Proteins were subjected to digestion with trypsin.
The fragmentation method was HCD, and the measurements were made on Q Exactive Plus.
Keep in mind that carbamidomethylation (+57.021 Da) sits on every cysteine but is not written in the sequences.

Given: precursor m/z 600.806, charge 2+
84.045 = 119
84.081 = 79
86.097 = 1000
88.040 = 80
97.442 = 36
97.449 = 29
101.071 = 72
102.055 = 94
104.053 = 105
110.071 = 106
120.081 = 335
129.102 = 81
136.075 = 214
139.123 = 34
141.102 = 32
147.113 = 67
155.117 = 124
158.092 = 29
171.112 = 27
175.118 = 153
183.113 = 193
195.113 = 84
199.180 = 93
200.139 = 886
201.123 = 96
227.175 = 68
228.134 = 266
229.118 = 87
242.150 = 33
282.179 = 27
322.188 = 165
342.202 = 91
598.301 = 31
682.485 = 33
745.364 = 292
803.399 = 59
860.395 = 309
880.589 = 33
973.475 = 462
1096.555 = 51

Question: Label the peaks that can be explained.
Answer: y1+ 175.118, y2+ 322.188, y4+ 598.301, y5+ 745.364, y6+ 860.395, y7+ 973.475, b2+ 228.134, y1-NH3+ 158.092, a2+ 200.139, internal II-CO 199.180, internal ID-CO 201.123, internal II 227.175, internal ID 229.118, internal IID 342.202, imm E-H2O 84.045, imm L/I 86.097, imm D 88.040, imm E 102.055, imm F 120.081

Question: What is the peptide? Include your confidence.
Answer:
1. NIIDFFEFR: high